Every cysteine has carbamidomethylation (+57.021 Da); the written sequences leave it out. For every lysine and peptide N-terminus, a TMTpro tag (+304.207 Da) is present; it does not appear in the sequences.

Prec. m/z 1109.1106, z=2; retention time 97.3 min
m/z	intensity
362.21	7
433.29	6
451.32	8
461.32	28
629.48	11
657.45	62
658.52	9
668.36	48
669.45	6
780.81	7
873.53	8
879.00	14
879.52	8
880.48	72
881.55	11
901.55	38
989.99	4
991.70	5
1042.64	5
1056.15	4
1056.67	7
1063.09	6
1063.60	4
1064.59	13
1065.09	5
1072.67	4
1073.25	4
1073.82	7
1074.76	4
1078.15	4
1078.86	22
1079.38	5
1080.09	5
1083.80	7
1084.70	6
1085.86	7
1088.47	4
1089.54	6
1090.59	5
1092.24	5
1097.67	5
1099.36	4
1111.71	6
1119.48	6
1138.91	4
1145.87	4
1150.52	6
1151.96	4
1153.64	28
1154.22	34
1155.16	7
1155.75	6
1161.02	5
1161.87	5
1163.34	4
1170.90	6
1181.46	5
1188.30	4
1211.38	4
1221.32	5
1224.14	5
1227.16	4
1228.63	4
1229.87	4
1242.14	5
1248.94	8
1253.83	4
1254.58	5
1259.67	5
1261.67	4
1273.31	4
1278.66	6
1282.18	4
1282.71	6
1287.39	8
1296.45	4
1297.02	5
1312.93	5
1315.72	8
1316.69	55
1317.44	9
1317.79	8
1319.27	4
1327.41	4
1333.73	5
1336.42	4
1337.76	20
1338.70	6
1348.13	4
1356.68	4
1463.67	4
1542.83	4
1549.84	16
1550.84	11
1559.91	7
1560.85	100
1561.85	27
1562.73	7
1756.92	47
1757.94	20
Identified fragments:
451.32  y1
668.36  y3
880.48  y5
1316.69  y9
1463.67  y10
1560.85  y11
1756.92  y13
879.00  y13^2
362.21  b1
461.32  b2
657.45  b4
901.55  b6
1111.71  b8
1337.76  b10
1549.84  b12
1088.47  y7-H2O
1089.54  y7-NH3
1542.83  y11-H2O
629.48  a4
873.53  a6
658.52  b4 iso1
669.45  y3 iso1
881.55  y5 iso1
1338.70  b10 iso1
1550.84  b12 iso1
1561.85  y11 iso1
1757.94  y13 iso1
Interpretation: GVPVPFPIPEPDGCK
Estimated confidence: almost certain
Elemental formula: C90[13C]14H163N19[15N]4O27S | Monoisotopic mass: 2216.2161 Da | Mass error: -4.2 ppm | Explained intensity: 59% | Bond coverage: 9 of 14 | Precursor neutral mass: 2216.207 Da | Termini: one end was not made by the enzyme

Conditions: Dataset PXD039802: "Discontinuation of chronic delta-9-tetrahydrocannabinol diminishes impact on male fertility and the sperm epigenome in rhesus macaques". The specimen is from Macaca mulatta. Sample conditions: run type: fraction series; material: seminal fluid; mixed conditions: pre-THC, moderate THC, heavy THC and post-discontinuation samples plus pooled reference. The digesting enzyme was trypsin. What were the spectra measured on? Orbitrap Fusion. Fragment m/z values are accurate only to about 0.5.